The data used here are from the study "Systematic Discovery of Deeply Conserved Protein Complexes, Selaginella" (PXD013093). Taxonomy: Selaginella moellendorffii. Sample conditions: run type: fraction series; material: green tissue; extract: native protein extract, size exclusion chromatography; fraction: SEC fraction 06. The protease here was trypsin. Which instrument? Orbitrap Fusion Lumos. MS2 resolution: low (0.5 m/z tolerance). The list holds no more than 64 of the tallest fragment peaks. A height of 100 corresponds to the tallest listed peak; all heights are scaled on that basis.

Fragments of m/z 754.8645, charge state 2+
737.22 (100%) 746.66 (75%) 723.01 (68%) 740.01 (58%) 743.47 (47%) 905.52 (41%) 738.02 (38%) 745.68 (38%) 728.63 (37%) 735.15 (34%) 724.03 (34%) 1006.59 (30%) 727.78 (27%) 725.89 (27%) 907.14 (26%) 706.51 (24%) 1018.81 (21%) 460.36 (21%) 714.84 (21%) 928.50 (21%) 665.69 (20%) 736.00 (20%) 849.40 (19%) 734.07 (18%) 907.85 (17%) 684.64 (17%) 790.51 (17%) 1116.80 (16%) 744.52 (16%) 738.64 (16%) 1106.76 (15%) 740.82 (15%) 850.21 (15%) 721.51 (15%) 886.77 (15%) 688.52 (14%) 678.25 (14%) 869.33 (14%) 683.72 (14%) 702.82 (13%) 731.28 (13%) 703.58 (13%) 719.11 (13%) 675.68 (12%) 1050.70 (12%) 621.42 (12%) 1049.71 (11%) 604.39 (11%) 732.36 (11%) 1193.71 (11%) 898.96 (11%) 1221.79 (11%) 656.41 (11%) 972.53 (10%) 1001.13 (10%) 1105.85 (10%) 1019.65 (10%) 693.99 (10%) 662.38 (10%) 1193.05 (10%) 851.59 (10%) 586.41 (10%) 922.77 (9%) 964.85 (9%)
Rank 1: AASSSSLDDSQATIR
Confidence in the match: 99%
Mods: none
Precursor mass error: +2.0 ppm
Bond coverage: 4 of 14
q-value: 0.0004
Protein match: Uncharacterized protein (SELMODRAFT_89514, D8RAF3)
Protein's organism: Selaginella moellendorffii
Stretches of unproven order: A1-L7, D9-Q11, A12-T13, I14-R15
Labelled peaks:
737.22 (100%)(?) 746.66 (75%)(?) 723.01 (68%)(?) 740.01 (58%)(?) 743.47 (47%)(?) 905.52 (41%)(y8) 738.02 (38%)(?) 745.68 (38%)(prec-H2O^2) 728.63 (37%)(?) 735.15 (34%)(?) 724.03 (34%)(?) 1006.59 (30%)(?) 727.78 (27%)(?) 725.89 (27%)(?) 907.14 (26%)(?) 706.51 (24%)(?) 1018.81 (21%)(?) 460.36 (21%)(y4) 714.84 (21%)(?) 928.50 (21%)(?) 665.69 (20%)(?) 736.00 (20%)(?) 849.40 (19%)(?) 734.07 (18%)(?) 907.85 (17%)(?) 684.64 (17%)(?) 790.51 (17%)(y7) 1116.80 (16%)(?) 744.52 (16%)(?) 738.64 (16%)(?) 1106.76 (15%)(?) 740.82 (15%)(?) 850.21 (15%)(?) 721.51 (15%)(?) 886.77 (15%)(?) 688.52 (14%)(?) 678.25 (14%)(?) 869.33 (14%)(?) 683.72 (14%)(?) 702.82 (13%)(?) 731.28 (13%)(?) 703.58 (13%)(?) 719.11 (13%)(?) 675.68 (12%)(?) 1050.70 (12%)(?) 621.42 (12%)(?) 1049.71 (11%)(?) 604.39 (11%)(b7) 732.36 (11%)(?) 1193.71 (11%)(?) 898.96 (11%)(?) 1221.79 (11%)(b13) 656.41 (11%)(?) 972.53 (10%)(?) 1001.13 (10%)(?) 1105.85 (10%)(?) 1019.65 (10%)(?) 693.99 (10%)(?) 662.38 (10%)(?) 1193.05 (10%)(?) 851.59 (10%)(?) 586.41 (10%)(b7-H2O) 922.77 (9%)(?) 964.85 (9%)(?)